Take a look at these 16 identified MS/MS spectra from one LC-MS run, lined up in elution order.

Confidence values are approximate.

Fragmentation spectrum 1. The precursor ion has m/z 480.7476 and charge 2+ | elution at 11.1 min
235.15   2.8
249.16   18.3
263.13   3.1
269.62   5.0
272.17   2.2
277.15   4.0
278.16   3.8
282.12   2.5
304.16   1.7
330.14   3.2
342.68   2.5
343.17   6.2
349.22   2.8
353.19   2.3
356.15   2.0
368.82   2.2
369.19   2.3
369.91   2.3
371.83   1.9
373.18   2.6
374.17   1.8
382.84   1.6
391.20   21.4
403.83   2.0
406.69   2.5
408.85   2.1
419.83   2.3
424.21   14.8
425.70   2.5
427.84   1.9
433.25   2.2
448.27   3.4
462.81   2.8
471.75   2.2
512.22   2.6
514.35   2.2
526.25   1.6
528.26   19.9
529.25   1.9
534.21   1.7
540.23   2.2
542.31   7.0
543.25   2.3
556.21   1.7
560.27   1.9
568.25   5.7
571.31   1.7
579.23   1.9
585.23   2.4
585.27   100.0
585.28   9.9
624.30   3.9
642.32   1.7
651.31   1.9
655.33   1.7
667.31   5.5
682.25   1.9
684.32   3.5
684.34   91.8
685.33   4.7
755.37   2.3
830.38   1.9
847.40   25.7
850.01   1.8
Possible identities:
#1 LYVGHSER	0.99
Chemical formula: C42H65N13O13
Theoretical neutral mass: 959.4825 Da
Taxon: Caulobacter vibrioides
Fragment ions: 304.16 y2; 391.20 y3; 528.26 y4; 585.27 y5; 684.34 y6; 342.68 y6++; 847.40 y7; 424.21 y7++; 277.15 b2; 433.25 b4; 373.18 y3-H2O; 374.17 y3-NH3; 568.25 y5-NH3; 667.31 y6-NH3; 830.38 y7-NH3; 249.16 a2; 471.75 precursor-H2O++; 282.12 int(GHS)

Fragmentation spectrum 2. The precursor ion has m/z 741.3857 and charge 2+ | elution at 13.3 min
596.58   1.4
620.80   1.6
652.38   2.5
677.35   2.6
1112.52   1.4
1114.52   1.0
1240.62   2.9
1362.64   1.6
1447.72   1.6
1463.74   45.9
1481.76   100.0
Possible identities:
#1 QLKDTEDKYSVR	0.90
Chemical formula: C63H104N18O23
Theoretical neutral mass: 1480.7522 Da
Taxon: Caulobacter vibrioides
Fragment ions: 652.38 y5; 1112.52 y9; 1240.62 y10; 620.80 y10++; 677.35 y11++; 1481.76 precursor

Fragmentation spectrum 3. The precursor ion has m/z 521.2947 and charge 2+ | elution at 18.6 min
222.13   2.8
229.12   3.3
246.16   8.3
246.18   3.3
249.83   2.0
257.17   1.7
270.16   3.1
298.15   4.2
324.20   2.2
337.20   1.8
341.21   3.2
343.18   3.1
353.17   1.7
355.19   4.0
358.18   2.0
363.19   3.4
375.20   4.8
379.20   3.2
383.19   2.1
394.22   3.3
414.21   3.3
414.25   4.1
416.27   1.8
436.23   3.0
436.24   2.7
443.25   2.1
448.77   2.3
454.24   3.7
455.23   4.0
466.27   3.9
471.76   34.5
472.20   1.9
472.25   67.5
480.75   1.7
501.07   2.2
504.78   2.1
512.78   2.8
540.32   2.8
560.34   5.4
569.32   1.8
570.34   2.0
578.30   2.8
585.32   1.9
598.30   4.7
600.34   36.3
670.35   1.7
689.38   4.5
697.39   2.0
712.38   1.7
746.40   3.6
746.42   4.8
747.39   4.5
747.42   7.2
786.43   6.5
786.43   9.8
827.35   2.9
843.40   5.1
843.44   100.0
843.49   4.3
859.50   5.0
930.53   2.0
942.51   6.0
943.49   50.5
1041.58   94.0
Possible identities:
#1 VVGWKPEAR	0.99
Chemical formula: C48H76N14O12
Theoretical neutral mass: 1040.5767 Da
Taxon: Caulobacter vibrioides
Fragment ions: 246.16 y2; 375.20 y3; 472.25 y4; 600.34 y5; 786.43 y6; 843.44 y7; 942.51 y8; 471.76 y8++; 570.34 b5; 358.18 y3-NH3; 454.24 y4-H2O; 455.23 y4-NH3; 512.78 precursor-NH3++; 1041.58 precursor; 343.18 int(VGW)

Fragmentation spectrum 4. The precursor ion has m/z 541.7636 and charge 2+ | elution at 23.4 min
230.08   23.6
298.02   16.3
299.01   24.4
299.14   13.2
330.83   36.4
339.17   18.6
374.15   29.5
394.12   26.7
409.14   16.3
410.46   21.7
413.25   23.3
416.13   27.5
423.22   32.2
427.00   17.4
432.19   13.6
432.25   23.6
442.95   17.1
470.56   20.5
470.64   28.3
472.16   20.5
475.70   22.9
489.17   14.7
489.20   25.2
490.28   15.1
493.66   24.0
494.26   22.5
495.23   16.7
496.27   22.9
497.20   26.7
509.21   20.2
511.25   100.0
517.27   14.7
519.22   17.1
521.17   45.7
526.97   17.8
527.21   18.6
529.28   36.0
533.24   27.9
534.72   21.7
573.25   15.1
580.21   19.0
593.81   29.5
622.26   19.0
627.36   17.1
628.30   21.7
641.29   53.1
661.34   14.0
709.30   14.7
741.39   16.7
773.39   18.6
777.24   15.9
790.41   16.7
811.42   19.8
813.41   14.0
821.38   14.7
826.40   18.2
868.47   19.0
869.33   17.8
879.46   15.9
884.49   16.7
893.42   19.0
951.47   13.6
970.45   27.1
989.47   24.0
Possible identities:
#1 IDNVM[Oxidation]AFEK	0.90
Chemical formula: C47H75N11O16S
Theoretical neutral mass: 1081.5114 Da
Taxon: Caulobacter vibrioides
Fragment ions: 423.22 y3; 494.26 y4; 641.29 y5; 790.41 y7-CH4SO; 533.24 precursor-NH3++

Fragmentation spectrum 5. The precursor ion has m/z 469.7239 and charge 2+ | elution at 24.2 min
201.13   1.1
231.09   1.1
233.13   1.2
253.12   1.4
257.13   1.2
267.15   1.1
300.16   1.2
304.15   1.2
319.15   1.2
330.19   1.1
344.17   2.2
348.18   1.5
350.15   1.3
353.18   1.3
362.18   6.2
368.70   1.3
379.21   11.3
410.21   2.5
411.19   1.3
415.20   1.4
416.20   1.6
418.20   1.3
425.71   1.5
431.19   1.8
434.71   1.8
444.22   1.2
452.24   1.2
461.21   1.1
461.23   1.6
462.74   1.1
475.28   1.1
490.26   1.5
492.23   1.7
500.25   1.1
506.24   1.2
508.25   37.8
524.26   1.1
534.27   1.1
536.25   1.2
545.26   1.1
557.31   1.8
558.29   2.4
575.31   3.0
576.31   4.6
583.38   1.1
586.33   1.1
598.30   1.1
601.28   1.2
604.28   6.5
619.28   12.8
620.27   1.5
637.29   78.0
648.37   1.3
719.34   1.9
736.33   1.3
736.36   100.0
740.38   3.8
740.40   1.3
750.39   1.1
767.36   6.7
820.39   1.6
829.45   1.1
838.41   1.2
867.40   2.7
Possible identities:
#1 AMVEEFGR	0.99
Chemical formula: C40H63N11O13S
Theoretical neutral mass: 937.4328 Da
Taxon: Caulobacter vibrioides
Fragment ions: 379.21 y3; 508.25 y4; 637.29 y5; 319.15 y5++; 736.36 y6; 867.40 y7; 431.19 b4; 362.18 y3-NH3; 619.28 y5-H2O; 620.27 y5-NH3; 719.34 y6-NH3; 461.21 precursor-NH3++

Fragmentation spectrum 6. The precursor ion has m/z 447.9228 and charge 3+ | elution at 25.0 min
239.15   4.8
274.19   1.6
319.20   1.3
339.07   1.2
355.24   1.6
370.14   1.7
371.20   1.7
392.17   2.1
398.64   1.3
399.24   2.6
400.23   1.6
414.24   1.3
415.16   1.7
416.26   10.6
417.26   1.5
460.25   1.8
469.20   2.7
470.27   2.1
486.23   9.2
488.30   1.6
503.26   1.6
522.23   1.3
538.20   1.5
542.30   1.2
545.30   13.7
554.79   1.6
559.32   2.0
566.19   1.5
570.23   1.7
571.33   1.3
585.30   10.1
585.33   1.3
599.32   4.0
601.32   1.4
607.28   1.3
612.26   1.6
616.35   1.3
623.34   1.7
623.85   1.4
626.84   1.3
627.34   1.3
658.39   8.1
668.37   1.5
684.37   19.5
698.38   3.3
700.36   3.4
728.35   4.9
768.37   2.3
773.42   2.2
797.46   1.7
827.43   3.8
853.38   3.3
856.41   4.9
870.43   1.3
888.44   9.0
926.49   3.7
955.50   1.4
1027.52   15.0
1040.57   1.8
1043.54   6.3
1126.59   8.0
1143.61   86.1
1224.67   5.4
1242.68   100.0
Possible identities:
#1 VVVRDDIEQIR	0.99
Chemical formula: C57H100N18O19
Theoretical neutral mass: 1340.7412 Da
Taxon: Caulobacter vibrioides
Fragment ions: 416.26 y3; 545.30 y4; 658.39 y5; 773.42 y6; 888.44 y7; 1143.61 y9; 1242.68 y10; 684.37 b6; 797.46 b7; 399.24 b7++; 926.49 b8; 870.43 y7-H2O; 1027.52 y8-NH3; 1126.59 y9-NH3; 1224.67 y10-H2O; 355.24 int(VVR); 371.20 int(VRD); 470.27 int(VVRD); 486.23 int(VRDD)

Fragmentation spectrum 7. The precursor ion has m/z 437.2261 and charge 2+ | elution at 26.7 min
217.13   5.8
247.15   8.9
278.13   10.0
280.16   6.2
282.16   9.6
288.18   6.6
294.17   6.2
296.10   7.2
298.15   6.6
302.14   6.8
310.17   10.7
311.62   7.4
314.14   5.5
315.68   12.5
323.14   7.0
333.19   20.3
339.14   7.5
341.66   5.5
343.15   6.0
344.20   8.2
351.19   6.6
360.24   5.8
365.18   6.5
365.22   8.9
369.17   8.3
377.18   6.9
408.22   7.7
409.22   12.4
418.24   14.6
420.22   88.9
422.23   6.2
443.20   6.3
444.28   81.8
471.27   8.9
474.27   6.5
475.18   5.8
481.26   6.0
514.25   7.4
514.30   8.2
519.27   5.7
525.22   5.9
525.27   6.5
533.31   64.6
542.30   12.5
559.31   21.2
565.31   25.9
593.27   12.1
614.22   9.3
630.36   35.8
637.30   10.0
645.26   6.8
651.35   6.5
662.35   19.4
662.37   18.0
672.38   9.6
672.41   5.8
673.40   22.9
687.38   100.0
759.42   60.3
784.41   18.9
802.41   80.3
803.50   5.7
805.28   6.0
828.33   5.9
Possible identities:
#1 ADGPISWK	0.99
Chemical formula: C40H60N10O12
Theoretical neutral mass: 872.4392 Da
Taxon: Caulobacter vibrioides
Fragment ions: 333.19 y2; 420.22 y3; 533.31 y4; 630.36 y5; 315.68 y5++; 687.38 y6; 344.20 y6++; 802.41 y7; 784.41 y7-H2O; 323.14 b4-H2O

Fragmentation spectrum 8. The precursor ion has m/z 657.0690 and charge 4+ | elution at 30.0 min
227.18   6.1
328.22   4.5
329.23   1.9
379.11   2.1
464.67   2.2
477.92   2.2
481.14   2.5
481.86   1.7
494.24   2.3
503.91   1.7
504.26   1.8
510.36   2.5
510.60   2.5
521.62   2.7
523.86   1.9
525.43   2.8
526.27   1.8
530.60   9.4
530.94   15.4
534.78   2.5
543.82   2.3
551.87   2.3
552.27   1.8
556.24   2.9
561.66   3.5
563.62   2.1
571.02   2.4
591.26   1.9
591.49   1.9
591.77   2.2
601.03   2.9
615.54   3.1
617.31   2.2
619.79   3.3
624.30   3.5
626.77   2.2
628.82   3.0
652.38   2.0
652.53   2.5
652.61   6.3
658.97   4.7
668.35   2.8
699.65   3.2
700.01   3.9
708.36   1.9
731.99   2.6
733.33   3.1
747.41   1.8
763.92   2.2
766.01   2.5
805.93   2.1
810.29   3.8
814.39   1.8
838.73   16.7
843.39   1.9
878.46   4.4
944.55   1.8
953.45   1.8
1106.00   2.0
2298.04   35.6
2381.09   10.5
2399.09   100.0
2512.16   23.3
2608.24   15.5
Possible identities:
#1 ILTSNDNYDPDRIEYDREQLR	0.90
Chemical formula: C111H173N33O41
Theoretical neutral mass: 2624.2467 Da
Taxon: Caulobacter vibrioides
Fragment ions: 530.60 y12+++; 699.65 y16+++; 1106.00 y17++; 2298.04 y18; 2399.09 y19; 2512.16 y20; 227.18 b2; 328.22 b3; 2381.09 y19-H2O; 530.94 y12+++ M+1

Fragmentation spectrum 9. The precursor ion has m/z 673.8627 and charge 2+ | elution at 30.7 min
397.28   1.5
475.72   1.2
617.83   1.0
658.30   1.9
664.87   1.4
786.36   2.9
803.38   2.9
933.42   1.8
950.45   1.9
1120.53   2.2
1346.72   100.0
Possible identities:
#1 LIAVFGAGGDRDR	0.90
Chemical formula: C58H95N19O18
Theoretical neutral mass: 1345.7102 Da
Taxon: Caulobacter vibrioides
Fragment ions: 803.38 y8; 950.45 y9; 475.72 y9++; 1120.53 y11; 397.28 b4; 658.30 y6-NH3; 786.36 y8-NH3; 933.42 y9-NH3; 664.87 precursor-H2O++; 1346.72 precursor

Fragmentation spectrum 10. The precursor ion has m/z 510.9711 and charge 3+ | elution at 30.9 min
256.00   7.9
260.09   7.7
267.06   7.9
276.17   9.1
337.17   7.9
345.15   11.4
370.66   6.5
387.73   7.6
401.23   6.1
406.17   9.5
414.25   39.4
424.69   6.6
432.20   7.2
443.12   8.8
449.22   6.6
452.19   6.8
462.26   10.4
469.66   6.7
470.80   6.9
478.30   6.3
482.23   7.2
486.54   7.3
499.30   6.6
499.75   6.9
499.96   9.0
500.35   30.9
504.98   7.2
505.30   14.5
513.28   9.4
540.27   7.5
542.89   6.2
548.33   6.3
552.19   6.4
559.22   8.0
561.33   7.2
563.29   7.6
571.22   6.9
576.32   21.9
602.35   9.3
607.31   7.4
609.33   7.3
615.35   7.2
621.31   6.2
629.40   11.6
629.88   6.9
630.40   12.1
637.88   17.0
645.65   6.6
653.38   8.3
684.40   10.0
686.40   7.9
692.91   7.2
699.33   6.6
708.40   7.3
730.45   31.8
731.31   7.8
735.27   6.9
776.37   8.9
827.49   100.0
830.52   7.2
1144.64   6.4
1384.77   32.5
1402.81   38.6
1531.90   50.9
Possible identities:
#1 KQATFKPTELLVR	0.99
Chemical formula: C70H119N19O19
Theoretical neutral mass: 1529.8930 Da
Taxon: Caulobacter vibrioides
Fragment ions: 500.35 y4; 629.40 y5; 730.45 y6; 827.49 y7; 414.25 y7++; 478.30 y8++; 602.35 y10++; 637.88 y11++; 1402.81 y12; 576.32 b5; 401.23 b7++; 1144.64 b10; 1384.77 y12-H2O; 692.91 y12-H2O++; 686.40 b6-H2O; 504.98 precursor-H2O+++; 505.30 precursor-NH3+++; 276.17 int(FK)

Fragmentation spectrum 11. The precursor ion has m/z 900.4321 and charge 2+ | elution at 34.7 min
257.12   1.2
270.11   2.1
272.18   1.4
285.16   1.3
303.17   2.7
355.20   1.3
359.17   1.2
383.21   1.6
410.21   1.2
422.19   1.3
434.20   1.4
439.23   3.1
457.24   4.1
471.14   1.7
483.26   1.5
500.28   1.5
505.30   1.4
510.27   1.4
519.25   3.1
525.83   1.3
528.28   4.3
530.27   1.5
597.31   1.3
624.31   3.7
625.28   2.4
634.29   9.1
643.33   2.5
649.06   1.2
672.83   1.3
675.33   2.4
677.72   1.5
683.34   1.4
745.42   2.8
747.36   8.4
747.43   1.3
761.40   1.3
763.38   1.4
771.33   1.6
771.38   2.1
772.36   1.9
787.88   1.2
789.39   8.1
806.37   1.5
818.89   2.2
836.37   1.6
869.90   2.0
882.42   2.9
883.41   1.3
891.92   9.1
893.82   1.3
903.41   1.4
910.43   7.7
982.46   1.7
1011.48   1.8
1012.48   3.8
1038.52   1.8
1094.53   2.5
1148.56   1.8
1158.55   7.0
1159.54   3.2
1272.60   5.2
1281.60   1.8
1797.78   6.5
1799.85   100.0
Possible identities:
#1 GLGTQANFTYIDSEGAR	0.99
Chemical formula: C77H118N22O28
Theoretical neutral mass: 1798.8486 Da
Taxon: Caulobacter vibrioides
Fragment ions: 303.17 y3; 519.25 y5; 634.29 y6; 747.36 y7; 910.43 y8; 1011.48 y9; 1158.55 y10; 1272.60 y11; 457.24 b5; 528.28 b6; 789.39 b8; 1281.60 b12; 806.37 y15-H2O++; 439.23 b5-H2O; 510.27 b6-H2O; 624.31 b7-H2O; 771.38 b8-H2O; 772.36 b8-NH3; 1148.56 b11-H2O; 500.28 a6; 891.92 precursor-NH3++; 1799.85 precursor; 434.20 int(ANFT)

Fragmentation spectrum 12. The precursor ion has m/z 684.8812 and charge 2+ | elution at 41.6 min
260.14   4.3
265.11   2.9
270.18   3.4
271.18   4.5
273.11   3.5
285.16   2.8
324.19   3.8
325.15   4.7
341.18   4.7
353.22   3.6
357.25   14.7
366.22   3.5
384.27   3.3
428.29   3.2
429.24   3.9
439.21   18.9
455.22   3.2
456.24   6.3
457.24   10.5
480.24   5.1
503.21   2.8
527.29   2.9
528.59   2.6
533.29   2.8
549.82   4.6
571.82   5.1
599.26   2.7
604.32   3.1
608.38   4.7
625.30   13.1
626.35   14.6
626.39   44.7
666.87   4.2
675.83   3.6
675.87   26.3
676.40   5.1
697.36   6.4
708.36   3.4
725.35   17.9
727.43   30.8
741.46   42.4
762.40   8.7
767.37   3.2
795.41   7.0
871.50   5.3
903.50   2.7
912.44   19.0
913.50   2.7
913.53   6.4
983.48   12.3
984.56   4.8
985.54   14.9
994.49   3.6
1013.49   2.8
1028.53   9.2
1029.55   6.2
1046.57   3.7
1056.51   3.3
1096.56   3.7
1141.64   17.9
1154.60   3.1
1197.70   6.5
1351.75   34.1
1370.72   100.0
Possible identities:
#1 QVLDWTPTAPLK	0.99
Chemical formula: C64H101N15O18
Theoretical neutral mass: 1367.7449 Da
Taxon: Caulobacter vibrioides
Fragment ions: 357.25 y3; 428.29 y4; 626.39 y6; 727.43 y7; 913.53 y8; 1028.53 y9; 1141.64 y10; 456.24 b4; 608.38 y6-H2O; 324.19 b3-NH3; 439.21 b4-NH3; 625.30 b5-NH3; 725.35 b6-H2O; 994.49 b9-H2O; 675.87 precursor-H2O++
Another precursor seems to contribute: SGQLAGFEVDFAK [z=2] - 457.24 b5; 708.36 y6; 912.44 y8; 983.48 y9; 1096.56 y10

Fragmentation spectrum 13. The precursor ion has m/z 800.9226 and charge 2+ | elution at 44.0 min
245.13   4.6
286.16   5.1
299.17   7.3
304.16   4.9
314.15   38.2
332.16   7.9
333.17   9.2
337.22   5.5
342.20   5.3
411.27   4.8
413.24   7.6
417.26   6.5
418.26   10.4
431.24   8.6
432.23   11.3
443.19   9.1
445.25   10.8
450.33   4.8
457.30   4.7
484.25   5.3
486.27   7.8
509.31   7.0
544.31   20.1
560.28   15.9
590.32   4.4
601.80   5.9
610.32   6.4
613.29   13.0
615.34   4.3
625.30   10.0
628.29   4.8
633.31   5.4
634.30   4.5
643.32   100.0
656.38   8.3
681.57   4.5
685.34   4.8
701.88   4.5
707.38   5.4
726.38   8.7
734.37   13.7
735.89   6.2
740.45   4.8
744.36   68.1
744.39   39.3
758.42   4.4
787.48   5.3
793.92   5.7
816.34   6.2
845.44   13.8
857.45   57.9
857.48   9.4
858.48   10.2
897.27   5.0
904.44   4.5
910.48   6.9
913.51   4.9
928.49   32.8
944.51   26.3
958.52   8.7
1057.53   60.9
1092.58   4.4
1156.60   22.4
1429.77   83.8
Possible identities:
#1 LSMIVEALTPDGAQR	0.99
Chemical formula: C68H117N19O23S
Theoretical neutral mass: 1599.8290 Da
Taxon: Caulobacter vibrioides
Fragment ions: 431.24 y4; 643.32 y6; 744.36 y7; 857.45 y8; 928.49 y9; 1057.53 y10; 1156.60 y11; 332.16 b3; 445.25 b4; 544.31 b5; 744.39 b7; 857.48 b8; 958.52 b9; 286.16 y2-NH3; 625.30 y6-H2O; 910.48 y9-H2O; 314.15 b3-H2O; 726.38 b7-H2O; 304.16 a3; 413.24 int(IVEA); 858.48 b8 M+1
Another precursor seems to contribute: AVPIQFPIGSESNLK [z=2] - 509.31 b5; 590.32 y5; 656.38 b6; 734.37 y7; 944.51 y9; 1429.77 y13

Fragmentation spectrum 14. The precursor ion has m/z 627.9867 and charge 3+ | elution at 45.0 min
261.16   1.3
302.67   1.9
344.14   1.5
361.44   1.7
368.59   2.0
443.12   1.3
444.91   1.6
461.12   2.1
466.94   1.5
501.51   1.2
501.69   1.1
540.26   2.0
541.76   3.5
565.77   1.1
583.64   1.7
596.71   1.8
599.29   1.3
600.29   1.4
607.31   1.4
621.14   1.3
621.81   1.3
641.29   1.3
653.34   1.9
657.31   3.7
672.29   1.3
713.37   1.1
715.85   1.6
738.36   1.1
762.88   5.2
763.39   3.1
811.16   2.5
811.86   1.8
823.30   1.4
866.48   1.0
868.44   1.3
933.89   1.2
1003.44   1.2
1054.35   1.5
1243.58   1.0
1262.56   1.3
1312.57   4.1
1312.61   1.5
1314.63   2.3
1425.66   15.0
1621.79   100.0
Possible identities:
#1 FIPVLDDGRLDMEAYK	0.90
Chemical formula: C85H132N20O26S
Theoretical neutral mass: 1880.9342 Da
Taxon: Caulobacter vibrioides
Fragment ions: 641.29 y5; 541.76 y9++; 1312.57 y11; 1425.66 y12; 762.88 y13++; 1621.79 y14; 261.16 b2; 868.44 b15++; 344.14 int(LDD); 540.26 int(PVLDD)

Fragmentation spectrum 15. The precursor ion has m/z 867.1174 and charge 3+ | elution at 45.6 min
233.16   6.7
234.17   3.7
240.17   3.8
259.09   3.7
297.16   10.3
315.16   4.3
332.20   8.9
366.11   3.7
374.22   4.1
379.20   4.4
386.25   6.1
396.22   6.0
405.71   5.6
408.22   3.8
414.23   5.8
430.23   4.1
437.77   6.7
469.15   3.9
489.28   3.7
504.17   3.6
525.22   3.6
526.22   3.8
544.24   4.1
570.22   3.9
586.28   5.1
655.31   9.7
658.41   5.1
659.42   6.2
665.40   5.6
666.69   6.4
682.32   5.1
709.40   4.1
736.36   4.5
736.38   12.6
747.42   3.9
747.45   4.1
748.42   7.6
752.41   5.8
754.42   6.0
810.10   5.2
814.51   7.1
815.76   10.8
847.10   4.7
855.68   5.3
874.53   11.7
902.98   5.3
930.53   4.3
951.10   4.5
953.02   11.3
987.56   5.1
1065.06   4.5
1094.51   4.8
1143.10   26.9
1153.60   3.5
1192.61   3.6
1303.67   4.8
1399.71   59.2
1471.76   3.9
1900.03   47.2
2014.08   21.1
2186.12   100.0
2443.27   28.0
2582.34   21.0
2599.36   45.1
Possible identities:
#1 GVGTVGDNPGLESSVGVVIDGVYRPR	0.90
Chemical formula: C112H183N33O38
Theoretical neutral mass: 2598.3402 Da
Taxon: Caulobacter vibrioides
Fragment ions: 747.42 y6; 374.22 y6++; 752.41 y14++; 1900.03 y18; 2014.08 y19; 1065.06 y20++; 2186.12 y21; 1143.10 y22++; 2443.27 y24; 315.16 b4; 414.23 b5; 586.28 b7; 297.16 b4-H2O; 396.22 b5-H2O; 682.32 b8-H2O; 2599.36 precursor
Another precursor seems to contribute: FIAPDSNGDGVADLVLK [z=2] - 332.20 b3; 658.41 y6; 814.51 y8; 1399.71 y14

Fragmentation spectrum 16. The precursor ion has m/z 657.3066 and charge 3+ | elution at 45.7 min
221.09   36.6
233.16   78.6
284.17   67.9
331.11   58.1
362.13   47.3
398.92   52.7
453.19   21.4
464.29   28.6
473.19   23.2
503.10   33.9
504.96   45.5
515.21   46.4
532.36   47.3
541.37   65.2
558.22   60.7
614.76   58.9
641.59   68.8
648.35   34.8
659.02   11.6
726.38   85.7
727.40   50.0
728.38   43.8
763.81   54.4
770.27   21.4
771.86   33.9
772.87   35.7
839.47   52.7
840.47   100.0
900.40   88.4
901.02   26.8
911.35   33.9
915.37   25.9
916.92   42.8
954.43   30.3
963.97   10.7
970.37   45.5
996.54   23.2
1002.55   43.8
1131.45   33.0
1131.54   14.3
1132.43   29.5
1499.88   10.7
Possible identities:
#1 GLC[Carbamidomethyl]PHC[Carbamidomethyl]GEGYLFDGFLK	0.90
Chemical formula: C89H128N22O25S2
Theoretical neutral mass: 1968.8862 Da
Taxon: Caulobacter vibrioides
Fragment ions: 464.29 y4; 726.38 y6; 839.47 y7; 771.86 y13++; 900.40 y15++; 911.35 b8; 1131.45 b10

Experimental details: The biological material was derived from Caulobacter vibrioides NA1000. Caulobacter vibrioides strains with mutated or truncated PcoB (outer membrane copper transporter) and PcoA were compared by proteomics of periplasmic/outer membrane fractions. The study asks how the PcoB N-terminal domain affects PcoA and PcoB abundance and stability. Periplasmic/OM extraction with Zwittergent, FASP digestion with trypsin or trypsin/Glu-C, nanoElute C18 column, timsTOF Pro PASEF, Mascot search. The enzyme used for digestion was trypsin. Data acquired on timsTOF Pro.